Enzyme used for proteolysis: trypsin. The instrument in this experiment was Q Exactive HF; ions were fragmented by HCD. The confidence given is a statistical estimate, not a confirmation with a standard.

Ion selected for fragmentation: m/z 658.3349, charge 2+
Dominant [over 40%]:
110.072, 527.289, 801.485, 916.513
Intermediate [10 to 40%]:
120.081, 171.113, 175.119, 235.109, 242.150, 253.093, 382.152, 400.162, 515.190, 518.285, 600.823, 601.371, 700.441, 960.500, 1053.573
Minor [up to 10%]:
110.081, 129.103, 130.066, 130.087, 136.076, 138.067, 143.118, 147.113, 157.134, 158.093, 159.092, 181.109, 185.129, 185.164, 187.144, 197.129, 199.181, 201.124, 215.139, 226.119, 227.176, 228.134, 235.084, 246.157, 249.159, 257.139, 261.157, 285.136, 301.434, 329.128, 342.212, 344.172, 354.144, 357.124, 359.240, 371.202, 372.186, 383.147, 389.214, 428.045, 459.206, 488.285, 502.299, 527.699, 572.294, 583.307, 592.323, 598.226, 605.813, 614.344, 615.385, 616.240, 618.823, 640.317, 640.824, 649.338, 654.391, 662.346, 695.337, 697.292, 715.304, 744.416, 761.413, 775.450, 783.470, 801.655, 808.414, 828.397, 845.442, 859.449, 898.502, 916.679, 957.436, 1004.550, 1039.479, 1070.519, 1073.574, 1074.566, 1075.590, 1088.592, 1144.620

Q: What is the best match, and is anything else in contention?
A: DFHDTVLELAR
Conf.: 99%

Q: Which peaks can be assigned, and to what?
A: y8 = 916.513, y9++ = 527.289, imm(H) = 110.072, y7 = 801.485, b3 = 400.162, int. HD = 253.093, y5 = 601.371, y1 = 175.119, y6 = 700.441, b4 = 515.190, b3-H2O = 382.152, y9-H2O++ = 518.285, a2 = 235.109, y9 = 1053.573, imm(F) = 120.081, y10++ = 600.823, y3 = 359.240, precursor-H2O++ = 649.338, y4 = 488.285, int. FH = 285.136, b5 = 616.240, y8-H2O = 898.502, b6-H2O = 697.292, int. LA-CO = 157.134, b5-H2O = 598.226, b6 = 715.304, y2 = 246.157, y7-H2O = 783.470, b8 = 957.436, int. HDT = 354.144, y1-NH3 = 158.093, int. LA = 185.129, b7 = 828.397, int. TV = 201.124, y3-NH3 = 342.212, int. FH-CO = 257.139, b9 = 1070.519
Likely co-fragmented peptide: GLAITDEILQNK, charge 2, m/z 657.87; its peaks: y1 = 147.113, b2 = 171.113, b3 = 242.150, y2 = 261.157, y3 = 389.214, y4 = 502.299, y5 = 615.385, y7 = 859.449, y8 = 960.500, y10 = 1144.620